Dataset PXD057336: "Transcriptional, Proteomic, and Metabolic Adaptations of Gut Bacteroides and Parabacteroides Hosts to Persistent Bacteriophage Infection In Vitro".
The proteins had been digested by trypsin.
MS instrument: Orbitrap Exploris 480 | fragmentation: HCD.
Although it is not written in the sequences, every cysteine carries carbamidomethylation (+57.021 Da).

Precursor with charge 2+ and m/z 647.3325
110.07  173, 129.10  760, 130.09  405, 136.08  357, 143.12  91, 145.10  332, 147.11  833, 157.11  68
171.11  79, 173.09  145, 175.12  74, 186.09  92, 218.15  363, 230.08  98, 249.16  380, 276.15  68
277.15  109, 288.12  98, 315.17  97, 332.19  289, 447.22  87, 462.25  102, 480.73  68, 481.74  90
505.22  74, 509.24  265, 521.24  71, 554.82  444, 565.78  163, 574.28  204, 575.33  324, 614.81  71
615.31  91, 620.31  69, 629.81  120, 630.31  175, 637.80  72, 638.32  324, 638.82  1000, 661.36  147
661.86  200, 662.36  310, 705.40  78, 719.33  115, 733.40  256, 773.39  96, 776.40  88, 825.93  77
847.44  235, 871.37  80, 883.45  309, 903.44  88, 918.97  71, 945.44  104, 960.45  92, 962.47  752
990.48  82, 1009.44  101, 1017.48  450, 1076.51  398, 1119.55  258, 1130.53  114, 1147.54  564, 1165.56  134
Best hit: RFSALSANDNAK, 99%
Calculated mass: 1292.6473 Da
Mass error: +2.4 ppm
Backbone bonds with an ion: 9 of 11
Measured neutral mass: 1292.650 Da
Fragment matches:
| m/z | ion |
|---|---|
| 129.10 | y1-18 |
| 130.09 | y1-17 |
| 147.11 | y1 |
| 186.09 | int AN |
| 218.15 | y2 |
| 230.08 | int ND |
| 315.17 | y3-17 |
| 332.19 | y3 |
| 447.22 | y4 |
| 462.25 | b4 |
| 481.74 | b9^2 |
| 574.28 | b11^2 |
| 575.33 | b5 |
| 638.32 | precursor-18^2 |
| 638.82 | precursor-17^2 |
| 662.36 | b6 |
| 705.40 | a7 |
| 719.33 | y7 |
| 733.40 | b7 |
| 847.44 | b8 |
| 945.44 | b9-17 |
| 962.47 | b9 |
| 990.48 | y10 |
| 1076.51 | b10 |
| 1119.55 | y11-18 |
| 1147.54 | b11 |
Likely also present: YLGPARDNMEK (2+, m/z 647.31): y2 276.15, b2 277.15, y4 521.24, b7 773.39, y8 960.45, y9 1017.48